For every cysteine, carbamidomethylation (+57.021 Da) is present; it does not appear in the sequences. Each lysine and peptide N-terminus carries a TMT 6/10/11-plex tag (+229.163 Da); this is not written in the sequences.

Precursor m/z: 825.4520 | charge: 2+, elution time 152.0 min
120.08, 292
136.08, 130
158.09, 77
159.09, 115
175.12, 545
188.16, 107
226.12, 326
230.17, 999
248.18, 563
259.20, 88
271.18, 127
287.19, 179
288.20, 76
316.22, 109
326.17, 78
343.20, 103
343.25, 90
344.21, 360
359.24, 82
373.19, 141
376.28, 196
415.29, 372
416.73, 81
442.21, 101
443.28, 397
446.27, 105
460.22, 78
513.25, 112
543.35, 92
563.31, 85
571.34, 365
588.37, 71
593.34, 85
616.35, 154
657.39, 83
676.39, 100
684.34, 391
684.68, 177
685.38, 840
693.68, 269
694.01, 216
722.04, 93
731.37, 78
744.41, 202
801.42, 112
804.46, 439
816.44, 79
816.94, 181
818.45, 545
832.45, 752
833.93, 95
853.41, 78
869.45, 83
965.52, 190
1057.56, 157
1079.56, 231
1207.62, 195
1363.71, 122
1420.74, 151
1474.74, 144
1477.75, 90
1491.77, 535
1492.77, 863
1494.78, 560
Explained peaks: 175.12 = y_1 | 288.20 = y_2 | 359.24 = y_3 | 446.27 = y_4 | 593.34 = y_5 | 818.45 = y_7 | 965.52 = y_8 | 1079.56 = y_9 | 1207.62 = y_10 | 1363.71 = y_12 | 287.19 = b_1 | 344.21 = b_2 | 443.28 = b_3 | 571.34 = b_4 | 685.38 = b_5 | 832.45 = b_6 | 1057.56 = b_8 | 158.09 = y_1-NH3 | 271.18 = y_2-NH3 | 801.42 = y_7-NH3 | 259.20 = a_1 | 316.22 = a_2 | 415.29 = a_3 | 543.35 = a_4 | 657.39 = a_5 | 804.46 = a_6 | 816.44 = precursor-H2O++ | 816.94 = precursor-NH3++ | 226.12 = PQ internal | 373.19 = FPQ internal | 460.22 = PQFS internal | 120.08 = imm F | 230.17 = cleaved tag
Peptide candidates:
1. GGVQNFPQFSALR | high, 99%
Modifications: only the fixed ones
Elemental formula: C72[13C]4H117N20[15N]O20
Monoisotopic mass: 1648.8888 Da
Mass error: +0.4 ppm
Share of listed intensity explained: 59%
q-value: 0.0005
Protein match: E3 ubiquitin-protein ligase HUWE1 (HUWE1, Q7Z6Z7)
Position in protein: 1228-1240
Organism: Homo sapiens
Precursor neutral mass: 1648.889 Da
Order taken from the database: P7-Q8

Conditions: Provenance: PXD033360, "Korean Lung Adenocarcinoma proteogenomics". Sample source (organism): Homo sapiens. Sample conditions: material: lung tissue; clinical group: never-smoker lung adenocarcinoma without EGFR or ALK alteration; extract: tryptic peptides, high-pH reversed-phase fraction, global proteome; fraction: 8. Proteolytic enzyme: trypsin. Fragmentation by HCD; spectra measured on Q Exactive.